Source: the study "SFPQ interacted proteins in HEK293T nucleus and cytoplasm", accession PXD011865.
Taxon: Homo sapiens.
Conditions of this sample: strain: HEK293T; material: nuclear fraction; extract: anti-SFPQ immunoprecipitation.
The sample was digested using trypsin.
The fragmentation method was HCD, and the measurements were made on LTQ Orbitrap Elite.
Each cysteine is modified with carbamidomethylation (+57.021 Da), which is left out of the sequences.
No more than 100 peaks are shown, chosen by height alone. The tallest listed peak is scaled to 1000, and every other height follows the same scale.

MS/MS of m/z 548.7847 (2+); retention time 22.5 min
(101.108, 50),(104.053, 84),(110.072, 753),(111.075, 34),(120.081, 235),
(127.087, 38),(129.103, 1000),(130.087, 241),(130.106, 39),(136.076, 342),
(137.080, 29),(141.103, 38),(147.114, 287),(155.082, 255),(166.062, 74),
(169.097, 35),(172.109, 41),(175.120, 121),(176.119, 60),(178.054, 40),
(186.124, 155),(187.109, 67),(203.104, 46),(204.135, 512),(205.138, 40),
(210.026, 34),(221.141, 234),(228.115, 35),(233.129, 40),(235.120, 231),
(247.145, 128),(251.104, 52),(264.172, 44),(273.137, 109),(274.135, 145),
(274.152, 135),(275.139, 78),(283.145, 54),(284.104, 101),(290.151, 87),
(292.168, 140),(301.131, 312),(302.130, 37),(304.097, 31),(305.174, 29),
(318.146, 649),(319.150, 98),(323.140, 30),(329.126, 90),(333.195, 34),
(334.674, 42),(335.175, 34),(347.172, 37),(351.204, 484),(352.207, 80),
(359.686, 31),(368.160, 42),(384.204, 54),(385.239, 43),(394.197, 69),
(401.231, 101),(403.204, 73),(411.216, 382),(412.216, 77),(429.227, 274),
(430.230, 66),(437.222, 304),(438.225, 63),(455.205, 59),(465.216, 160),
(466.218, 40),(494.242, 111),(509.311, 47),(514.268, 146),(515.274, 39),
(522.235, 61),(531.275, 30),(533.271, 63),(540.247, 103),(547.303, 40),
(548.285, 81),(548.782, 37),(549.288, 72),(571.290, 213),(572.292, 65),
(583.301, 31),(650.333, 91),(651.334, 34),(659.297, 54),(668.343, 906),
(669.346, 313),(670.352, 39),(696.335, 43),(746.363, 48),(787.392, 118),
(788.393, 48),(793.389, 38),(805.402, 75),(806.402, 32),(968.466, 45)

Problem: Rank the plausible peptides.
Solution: KYHPGYFGK
Probability: 99%

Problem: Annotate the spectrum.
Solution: 101.108 a1; 110.072 imm H; 111.075 imm H iso1; 120.081 imm F; 127.087 internal PG-CO; 129.103 y1-H2O; 130.087 y1-NH3; 130.106 y1-H2O iso1; 136.076 imm Y; 137.080 imm Y iso1; 147.114 y1; 155.082 internal PG; 186.124 y2-H2O; 187.109 y2-NH3; 204.135 y2; 205.138 y2 iso1; 235.120 internal HP; 264.172 a2; 273.137 internal YH-CO; 283.145 b5-H2O(2+); 292.168 b2; 301.131 internal YH; 318.146 internal PGY; 319.150 internal PGY iso1; 333.195 y3-H2O; 334.674 y6(2+); 335.175 y6(2+) iso1; 351.204 y3; 352.207 y3 iso1; 368.160 internal GYF; 401.231 a3; 403.204 y7(2+); 411.216 b3-H2O; 412.216 b3-H2O iso1; 429.227 b3; 430.230 b3 iso1; 455.205 internal YHPG; 465.216 internal PGYF; 466.218 internal PGYF iso1; 514.268 y4; 515.274 y4 iso1; 522.235 internal PGYFG; 548.782 p(2+); 571.290 y5; 572.292 y5 iso1; 583.301 b5; 668.343 y6; 669.346 y6 iso1; 670.352 y6 iso2; 746.363 b6; 805.402 y7; 806.402 y7 iso1; 968.466 y8

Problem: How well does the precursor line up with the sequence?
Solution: Theoretical m/z 548.7824; mass error +4.3 ppm.

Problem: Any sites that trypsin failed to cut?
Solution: missed=1; after K1.

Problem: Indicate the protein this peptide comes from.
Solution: Large ribosomal subunit protein uL15 (RPL27A, P46776), residues 47 to 55.

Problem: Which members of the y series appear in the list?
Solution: y1, y2, y3, y4, y5, y6, y7 and y8.